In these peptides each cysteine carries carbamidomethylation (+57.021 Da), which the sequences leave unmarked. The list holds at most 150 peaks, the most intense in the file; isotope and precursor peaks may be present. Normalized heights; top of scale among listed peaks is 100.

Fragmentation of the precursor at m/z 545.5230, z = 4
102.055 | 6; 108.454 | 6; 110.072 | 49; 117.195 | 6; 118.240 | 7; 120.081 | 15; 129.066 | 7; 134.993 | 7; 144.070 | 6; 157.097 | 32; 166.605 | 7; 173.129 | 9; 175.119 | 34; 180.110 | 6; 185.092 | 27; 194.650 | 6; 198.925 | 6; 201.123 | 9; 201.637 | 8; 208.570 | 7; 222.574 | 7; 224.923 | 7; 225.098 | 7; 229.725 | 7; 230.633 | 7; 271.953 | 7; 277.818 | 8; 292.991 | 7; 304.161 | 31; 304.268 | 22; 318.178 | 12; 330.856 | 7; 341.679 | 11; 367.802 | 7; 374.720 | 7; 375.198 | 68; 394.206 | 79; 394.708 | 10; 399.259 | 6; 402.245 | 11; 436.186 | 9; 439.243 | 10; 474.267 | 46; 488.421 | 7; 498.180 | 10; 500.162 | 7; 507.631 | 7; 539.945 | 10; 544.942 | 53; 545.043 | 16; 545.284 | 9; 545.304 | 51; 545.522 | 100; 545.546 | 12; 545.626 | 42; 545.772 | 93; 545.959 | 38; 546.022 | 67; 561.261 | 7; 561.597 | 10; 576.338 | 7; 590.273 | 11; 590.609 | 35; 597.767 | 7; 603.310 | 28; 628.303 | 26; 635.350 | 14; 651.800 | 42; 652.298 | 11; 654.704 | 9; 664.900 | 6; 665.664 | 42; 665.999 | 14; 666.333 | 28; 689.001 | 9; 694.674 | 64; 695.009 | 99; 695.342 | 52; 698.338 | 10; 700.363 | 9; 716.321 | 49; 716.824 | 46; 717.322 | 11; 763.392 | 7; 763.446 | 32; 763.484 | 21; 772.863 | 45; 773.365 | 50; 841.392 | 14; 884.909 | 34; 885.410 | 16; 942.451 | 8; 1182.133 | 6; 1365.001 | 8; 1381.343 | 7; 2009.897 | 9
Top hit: PSLISHLEQEEEPRTEER (confident)
Chemical formula: C91H147N27O35
Calculated mass: 2178.0553 Da
Explained intensity: 60%
Backbone bonds with an ion: 10 of 17
Protein: Zinc finger protein 317 (ZNF317, Q96PQ6)
Protein's organism: Homo sapiens
Stretches of unproven order: Q9-E12, P13-E16
Explained peaks: immonium E at 102.055 | immonium H at 110.072 | y2-NH3++ at 144.070 | a2 at 157.097 | internal SL-CO at 173.129 | y1 at 175.119 | b2 at 185.092 | internal SL at 201.123 | internal SH at 225.098 | y2 at 304.161 | b6++ at 318.178 | b7++ at 374.720 | y6++ at 394.206 | y6++ iso1 at 394.708 | b8++ at 439.243 | precursor++++ at 545.522 | precursor++++ iso1 at 545.772 | precursor++++ iso2 at 546.022 | y13+++ at 561.261 | y13+++ iso1 at 561.597 | y14+++ at 590.273 | b6 at 635.350 | y10++ at 651.800 | y10++ iso1 at 652.298 | y16+++ at 665.664 | y16+++ iso1 at 665.999 | y16+++ iso2 at 666.333 | y17+++ at 694.674 | y17+++ iso1 at 695.009 | y17+++ iso2 at 695.342 | y11++ at 716.321 | y11++ iso1 at 716.824 | y11++ iso2 at 717.322 | y12++ at 772.863 | y12++ iso1 at 773.365 | y13++ at 841.392 | y14++ at 884.909 | y14++ iso1 at 885.410

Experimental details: Sample: Homo sapiens. Conditions of this sample: strain: U2OS; material: cells; extract: SUMO-modified peptides enriched; method: Q Exactive HF, fractionated; fraction: fraction 1. Protease for the digest: trypsin. Fragmentation by HCD.